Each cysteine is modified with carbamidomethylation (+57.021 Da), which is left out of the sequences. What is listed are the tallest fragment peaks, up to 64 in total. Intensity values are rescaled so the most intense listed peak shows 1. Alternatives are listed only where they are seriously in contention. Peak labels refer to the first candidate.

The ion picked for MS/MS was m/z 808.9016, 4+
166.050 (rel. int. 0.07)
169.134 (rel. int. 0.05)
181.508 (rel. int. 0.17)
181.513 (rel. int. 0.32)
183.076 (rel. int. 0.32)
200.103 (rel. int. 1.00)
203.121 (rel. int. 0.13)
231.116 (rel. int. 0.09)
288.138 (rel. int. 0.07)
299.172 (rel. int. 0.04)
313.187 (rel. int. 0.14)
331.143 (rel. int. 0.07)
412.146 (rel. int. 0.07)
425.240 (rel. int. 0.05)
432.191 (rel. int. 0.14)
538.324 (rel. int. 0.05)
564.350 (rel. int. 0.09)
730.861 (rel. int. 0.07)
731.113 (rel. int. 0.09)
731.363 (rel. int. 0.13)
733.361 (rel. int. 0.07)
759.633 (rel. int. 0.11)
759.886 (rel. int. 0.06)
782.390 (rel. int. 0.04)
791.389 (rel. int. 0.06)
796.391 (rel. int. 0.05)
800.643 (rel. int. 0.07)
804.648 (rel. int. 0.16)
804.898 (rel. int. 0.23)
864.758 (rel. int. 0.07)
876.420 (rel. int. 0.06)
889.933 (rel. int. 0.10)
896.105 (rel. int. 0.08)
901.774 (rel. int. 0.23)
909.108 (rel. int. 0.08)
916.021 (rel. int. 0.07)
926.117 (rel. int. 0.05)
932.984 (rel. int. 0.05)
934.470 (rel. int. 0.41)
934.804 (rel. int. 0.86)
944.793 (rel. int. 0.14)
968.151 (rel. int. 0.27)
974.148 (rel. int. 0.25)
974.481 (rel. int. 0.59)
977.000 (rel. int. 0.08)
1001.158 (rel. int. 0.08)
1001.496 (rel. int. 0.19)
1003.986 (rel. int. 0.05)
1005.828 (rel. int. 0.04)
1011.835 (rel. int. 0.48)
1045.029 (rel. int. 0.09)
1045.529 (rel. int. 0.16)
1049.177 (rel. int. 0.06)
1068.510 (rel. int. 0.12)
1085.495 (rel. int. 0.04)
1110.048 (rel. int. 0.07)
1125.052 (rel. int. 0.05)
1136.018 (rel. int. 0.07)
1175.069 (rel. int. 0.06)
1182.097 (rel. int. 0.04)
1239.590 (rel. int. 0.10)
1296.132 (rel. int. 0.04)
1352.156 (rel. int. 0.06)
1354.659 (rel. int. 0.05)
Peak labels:
b_2-NH3+ 183.08
b_2+ 200.10
b_3+ 331.14
b_4+ 432.19
y_13++ 791.39
prec-NH3++++ 804.65
prec-NH3++++ isotope 804.90
y_16++ 932.98
y_24+++ 934.47
y_24+++ isotope 934.80
y_25+++ 968.15
y_26+++ 1011.84
y_18++ 1045.03
y_18++ isotope 1045.53
y_20++ 1175.07
y_21++ 1239.59
y_22++ 1296.13
Likeliest peptide: AQMTPLLEMEHSGLIALMRDDKFDDLSR (90%)
Modified residues: none
Elemental formula: C138H226N38O45S3
Monoisotopic mass: 3231.5726 Da
Backbone bonds with an ion: 9 of 27
Source protein: Cullin family profile domain-containing protein (CHLRE_07g324050v5, A0A2K3DJ87)
Residues: 260-287
Taxon: Chlamydomonas reinhardtii
Measured neutral mass: 3231.577 Da
Residues the ladder does not order: A1-Q2, P5-L6, M9-E10, H11-S12, G13-I15, A16-R28

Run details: Source organism: Chlamydomonas reinhardtii. Recorded for this sample: strain: CC-4422 (dhc1b-3, mt+); genotype: dhc1b-3 temperature-sensitive dynein-2 heavy chain mutant; material: cilia; treatment: 34 °C for 10 hours, in situ DSSO cross-linking; medium: Tris-acetate-phosphate (TAP); extract: DSSO cross-linked peptides, size exclusion chromatography fraction; fraction: SEC A4. Protein cleavage by trypsin. Recorded on Orbitrap Eclipse.